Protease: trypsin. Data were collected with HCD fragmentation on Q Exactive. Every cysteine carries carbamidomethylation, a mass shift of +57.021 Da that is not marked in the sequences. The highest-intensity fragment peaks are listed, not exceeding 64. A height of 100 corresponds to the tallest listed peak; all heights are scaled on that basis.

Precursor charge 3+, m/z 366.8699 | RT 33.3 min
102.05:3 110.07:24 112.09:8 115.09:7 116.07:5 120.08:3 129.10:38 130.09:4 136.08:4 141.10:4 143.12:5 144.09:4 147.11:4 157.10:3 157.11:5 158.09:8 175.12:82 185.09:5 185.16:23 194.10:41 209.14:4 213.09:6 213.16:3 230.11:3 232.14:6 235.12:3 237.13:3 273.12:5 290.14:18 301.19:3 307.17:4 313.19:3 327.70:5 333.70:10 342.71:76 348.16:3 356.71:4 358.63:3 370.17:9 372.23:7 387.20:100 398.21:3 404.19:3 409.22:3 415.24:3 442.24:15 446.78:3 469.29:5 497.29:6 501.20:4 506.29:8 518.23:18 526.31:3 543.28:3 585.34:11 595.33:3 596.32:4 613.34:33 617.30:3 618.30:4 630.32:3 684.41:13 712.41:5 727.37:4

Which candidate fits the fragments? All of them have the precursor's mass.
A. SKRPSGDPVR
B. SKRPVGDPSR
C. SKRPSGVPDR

SKRPSGVPDR, labeled C. Matched fragment ions of the b and y series: 10 for A, 8 for B and 15 for C.

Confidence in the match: almost certain
Peak annotations:
* 112.09 = R-NH3 immonium
* 129.10 = internal-GV-CO
* 157.10 = internal-GV
* 157.11 = y1-H2O
* 158.09 = y1-NH3
* 175.12 = y1
* 185.09 = internal-PS
* 194.10 = y3++
* 213.09 = internal-PD
* 273.12 = y2-NH3
* 290.14 = y2
* 307.17 = b6++
* 356.71 = b7++
* 370.17 = y3-NH3
* 372.23 = b3
* 387.20 = y3
* 398.21 = internal-RPSG
* 442.24 = y8++
* 469.29 = b4
* 506.29 = y9++
* 543.28 = y5
* 585.34 = a6
* 595.33 = b6-H2O
* 596.32 = b6-NH3
* 613.34 = b6
* 630.32 = y6
* 684.41 = a7
* 712.41 = b7
* 727.37 = y7